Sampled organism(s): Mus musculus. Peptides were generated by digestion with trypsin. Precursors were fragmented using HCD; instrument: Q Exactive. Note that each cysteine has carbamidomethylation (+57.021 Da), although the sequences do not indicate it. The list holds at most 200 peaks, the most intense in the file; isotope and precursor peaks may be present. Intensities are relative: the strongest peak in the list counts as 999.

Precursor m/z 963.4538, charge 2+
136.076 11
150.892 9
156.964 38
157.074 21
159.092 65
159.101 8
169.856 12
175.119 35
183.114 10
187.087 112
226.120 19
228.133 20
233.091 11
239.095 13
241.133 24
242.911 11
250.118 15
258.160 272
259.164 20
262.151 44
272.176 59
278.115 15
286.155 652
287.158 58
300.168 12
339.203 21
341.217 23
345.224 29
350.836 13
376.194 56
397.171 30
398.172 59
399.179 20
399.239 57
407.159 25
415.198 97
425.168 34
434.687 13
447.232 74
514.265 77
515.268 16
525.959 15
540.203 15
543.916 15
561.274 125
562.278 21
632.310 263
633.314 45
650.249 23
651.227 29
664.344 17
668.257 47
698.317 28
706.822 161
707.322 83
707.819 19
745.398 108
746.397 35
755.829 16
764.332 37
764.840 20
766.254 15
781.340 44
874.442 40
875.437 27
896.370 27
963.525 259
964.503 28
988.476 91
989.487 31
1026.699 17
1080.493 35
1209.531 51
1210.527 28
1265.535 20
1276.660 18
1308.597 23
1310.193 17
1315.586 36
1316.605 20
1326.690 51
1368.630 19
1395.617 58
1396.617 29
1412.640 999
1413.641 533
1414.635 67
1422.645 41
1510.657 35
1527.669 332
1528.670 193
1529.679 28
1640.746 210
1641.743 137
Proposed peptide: VWLDPN[Ammonia-loss]ETNEIANANSR (70%) / other (30%)
Precursor neutral mass: 1924.893 Da
Peak labels: 175.119 (y1), 262.151 (y2), 376.194 (y3), 447.232 (y4), 561.274 (y5), 632.310 (y6), 745.398 (y7), 874.442 (y8), 988.476 (y9), 1315.586 (y12), 1412.640 (y13), 706.822 (y13^2), 1527.669 (y14), 764.332 (y14^2), 1640.746 (y15), 286.155 (b2), 399.239 (b3), 514.265 (b4), 1395.617 (y13-NH3), 755.829 (y14-NH3^2), 258.160 (a2), 272.176 (int WL-CO), 300.168 (int WL), 415.198 (int WLD), 425.168 (int PN[Ammonia-loss]ET), 668.257 (int PN[Ammonia-loss]ETNE), 159.092 (W immonium), 259.164 (a2 iso1), 287.158 (b2 iso1), 515.268 (b4 iso1), 562.278 (y5 iso1), 633.314 (y6 iso1), 707.322 (y13^2 iso1), 707.819 (y13^2 iso2), 746.397 (y7 iso1), 764.840 (y14^2 iso1), 989.487 (y9 iso1), 1396.617 (y13-NH3 iso1), 1413.641 (y13 iso1), 1414.635 (y13 iso2), 1528.670 (y14 iso1), 1529.679 (y14 iso2), 1641.743 (y15 iso1)